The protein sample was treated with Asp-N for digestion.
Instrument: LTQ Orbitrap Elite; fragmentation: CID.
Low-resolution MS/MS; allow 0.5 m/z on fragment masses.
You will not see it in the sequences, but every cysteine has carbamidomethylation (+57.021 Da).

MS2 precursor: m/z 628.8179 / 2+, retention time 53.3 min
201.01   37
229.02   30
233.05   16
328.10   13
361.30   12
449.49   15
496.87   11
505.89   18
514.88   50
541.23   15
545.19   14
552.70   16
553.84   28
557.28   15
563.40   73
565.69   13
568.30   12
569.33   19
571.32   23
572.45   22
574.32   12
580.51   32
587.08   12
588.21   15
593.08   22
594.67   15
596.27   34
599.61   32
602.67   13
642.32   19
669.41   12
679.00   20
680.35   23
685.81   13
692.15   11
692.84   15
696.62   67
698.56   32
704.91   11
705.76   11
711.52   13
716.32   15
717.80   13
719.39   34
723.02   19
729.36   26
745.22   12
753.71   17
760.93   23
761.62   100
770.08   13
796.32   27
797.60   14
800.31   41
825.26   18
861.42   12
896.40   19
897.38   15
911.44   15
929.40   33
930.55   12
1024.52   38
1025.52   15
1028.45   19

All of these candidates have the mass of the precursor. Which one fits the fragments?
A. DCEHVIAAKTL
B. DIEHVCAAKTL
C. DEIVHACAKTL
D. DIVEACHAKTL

Select D (DIVEACHAKTL). A count of matched b and y ions gives 7 for A, 11 for B, 9 for C and 15 for D.

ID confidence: 99%
Assignments: {"b10^2": 563.40, "y9^2": 514.88, "y7": 800.31, "b9": 1024.52, "a2": 201.01, "y8": 929.40, "b2": 229.02, "y6": 729.36, "y10^2": 571.32, "y9": 1028.45, "b8": 896.40, "y5": 569.33, "b7": 825.26, "y2": 233.05, "b9 isotope": 1025.52, "y8-H2O": 911.44, "b3": 328.10, "y3": 361.30, "y8 isotope": 930.55}